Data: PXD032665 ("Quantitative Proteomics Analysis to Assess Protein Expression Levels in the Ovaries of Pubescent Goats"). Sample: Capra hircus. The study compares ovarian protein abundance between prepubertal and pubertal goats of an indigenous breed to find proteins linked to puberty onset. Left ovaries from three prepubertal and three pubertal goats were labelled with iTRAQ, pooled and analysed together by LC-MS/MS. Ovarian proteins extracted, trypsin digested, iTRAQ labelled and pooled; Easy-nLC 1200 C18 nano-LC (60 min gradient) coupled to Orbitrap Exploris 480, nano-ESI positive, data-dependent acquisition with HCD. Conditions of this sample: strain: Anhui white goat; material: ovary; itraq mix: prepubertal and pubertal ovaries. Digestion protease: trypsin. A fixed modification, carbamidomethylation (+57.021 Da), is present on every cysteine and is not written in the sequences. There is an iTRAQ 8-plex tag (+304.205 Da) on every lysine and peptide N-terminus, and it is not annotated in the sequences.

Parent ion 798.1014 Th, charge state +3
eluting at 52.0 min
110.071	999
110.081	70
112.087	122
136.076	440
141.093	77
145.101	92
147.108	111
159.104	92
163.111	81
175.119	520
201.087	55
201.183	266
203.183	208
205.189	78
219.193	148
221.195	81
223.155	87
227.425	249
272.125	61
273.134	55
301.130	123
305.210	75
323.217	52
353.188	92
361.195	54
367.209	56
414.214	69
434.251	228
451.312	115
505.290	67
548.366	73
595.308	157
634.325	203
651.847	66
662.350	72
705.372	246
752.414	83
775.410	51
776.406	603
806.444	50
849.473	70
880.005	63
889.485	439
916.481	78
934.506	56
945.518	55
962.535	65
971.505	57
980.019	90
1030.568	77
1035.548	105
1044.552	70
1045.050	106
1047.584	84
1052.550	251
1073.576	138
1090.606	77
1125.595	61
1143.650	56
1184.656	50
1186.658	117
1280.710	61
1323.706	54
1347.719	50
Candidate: EAEAAIYHLQLFEELRR
Confidence: 99%
Mods: only the fixed ones | Chemical formula: C101[13C]7H170N29[15N]O31 | Calculated monoisotopic mass: 2391.2853 Da | Precursor error: -1.2 ppm | Matched intensity: 65% | Bonds covered: 12 of 16 | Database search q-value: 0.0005 | Measured neutral mass: 2391.282 Da
Labelled peaks:
110.07	immonium H
112.09	immonium R-NH3
136.08	immonium Y
175.12	y1
201.09	int AE
272.13	int AEA
273.13	int YH-CO
301.13	int YH
305.21	intact tag
414.21	int IYH
434.25	b1
505.29	b2
595.31	b8^2
634.33	b3
651.85	b9^2
662.35	y10-NH3^2
705.37	b4
752.41	y11^2
776.41	b5
849.47	y6
889.49	b6
945.52	y7-NH3
962.54	y7
971.51	y16-NH3^2
980.02	y16^2
1052.55	b7
1073.58	y8-NH3
1090.61	y8
1186.66	y9-NH3
1323.71	y10-NH3